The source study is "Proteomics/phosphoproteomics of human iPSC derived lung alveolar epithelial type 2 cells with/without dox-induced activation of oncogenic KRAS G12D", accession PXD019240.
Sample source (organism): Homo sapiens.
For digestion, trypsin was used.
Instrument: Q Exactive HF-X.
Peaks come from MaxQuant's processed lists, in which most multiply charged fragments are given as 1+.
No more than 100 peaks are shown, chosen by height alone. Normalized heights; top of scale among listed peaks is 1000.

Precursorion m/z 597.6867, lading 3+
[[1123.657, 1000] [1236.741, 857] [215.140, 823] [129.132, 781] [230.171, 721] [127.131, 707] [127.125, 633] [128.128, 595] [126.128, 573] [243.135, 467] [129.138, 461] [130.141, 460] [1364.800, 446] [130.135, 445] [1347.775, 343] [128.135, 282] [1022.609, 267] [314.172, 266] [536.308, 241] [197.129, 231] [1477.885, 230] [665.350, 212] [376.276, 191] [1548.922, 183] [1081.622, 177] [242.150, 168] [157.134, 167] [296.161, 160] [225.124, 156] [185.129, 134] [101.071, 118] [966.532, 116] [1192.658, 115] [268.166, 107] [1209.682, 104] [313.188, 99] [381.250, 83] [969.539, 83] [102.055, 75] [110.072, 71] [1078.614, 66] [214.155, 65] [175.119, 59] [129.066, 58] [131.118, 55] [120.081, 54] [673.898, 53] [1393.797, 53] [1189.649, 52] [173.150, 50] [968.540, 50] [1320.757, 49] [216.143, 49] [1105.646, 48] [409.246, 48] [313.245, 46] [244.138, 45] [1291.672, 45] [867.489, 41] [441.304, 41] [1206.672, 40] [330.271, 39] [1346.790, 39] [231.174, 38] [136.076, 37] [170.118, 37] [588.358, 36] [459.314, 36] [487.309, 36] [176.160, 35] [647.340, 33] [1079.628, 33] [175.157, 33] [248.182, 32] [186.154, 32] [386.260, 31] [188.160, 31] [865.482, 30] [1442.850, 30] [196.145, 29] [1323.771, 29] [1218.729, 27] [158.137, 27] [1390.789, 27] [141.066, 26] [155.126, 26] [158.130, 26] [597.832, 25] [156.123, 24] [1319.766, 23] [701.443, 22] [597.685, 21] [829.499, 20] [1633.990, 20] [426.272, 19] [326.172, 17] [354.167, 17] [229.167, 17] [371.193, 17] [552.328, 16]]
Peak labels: y1+ = 376.276; y2+ = 536.308; y3+ = 665.350; y4+ = 1022.609; y5+ = 1123.657; y6+ = 1236.741; y7+ = 1364.800; y8+ = 1477.885; y9+ = 1548.922; b2+ = 243.135; b3+ = 314.172; y3-H2O+ = 647.340; y5-H2O+ = 1105.646; y6-H2O+ = 1218.729; y7-H2O+ = 1346.790; y7-NH3+ = 1347.775; y7-H2O++ = 673.898; b2-H2O+ = 225.124; b3-H2O+ = 296.161; b4-H2O+ = 409.246; a1+ = 102.055; a2+ = 215.140; parent+++ = 597.685; int(LA-CO) = 157.134; int(LA) = 185.129; int(LQ-CO) = 214.155; int(LQ) = 242.150; int(ALQ) = 313.188; int(LALQ) = 426.272; int(TK[+229.1629]-H2O) = 441.304; int(TK[+229.1629]) = 459.314; int(K[+229.1629]E) = 487.309; int(TK[+229.1629]E) = 588.358; int(ITK[+229.1629]E) = 701.443; imm. Q = 101.071; whole tag = 230.171; reporter ion = 126.128; reporter ion = 127.125; reporter ion = 127.131; reporter ion = 128.128; reporter ion = 128.135; reporter ion = 129.132; reporter ion = 129.138; reporter ion = 130.135; reporter ion = 130.141; int(LA-CO) isotope = 158.137; a2+ isotope = 216.143; whole tag isotope = 231.174; b2+ isotope = 244.138
Peptide call: ELALQITK[+229.1629]EC[+57.0215]K[+229.1629] (high)
Elemental formula: C73[13C]8H141N17[15N]2O23S; Theoretical neutral mass: 1790.0378 Da; Precursor mass error: +0.3 ppm; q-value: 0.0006; Protein match: Probable ATP-dependent RNA helicase DDX46 (DDX46, Q7L014); Location: 456-466; Organism: Homo sapiens; Precursor neutral mass: 1790.038 Da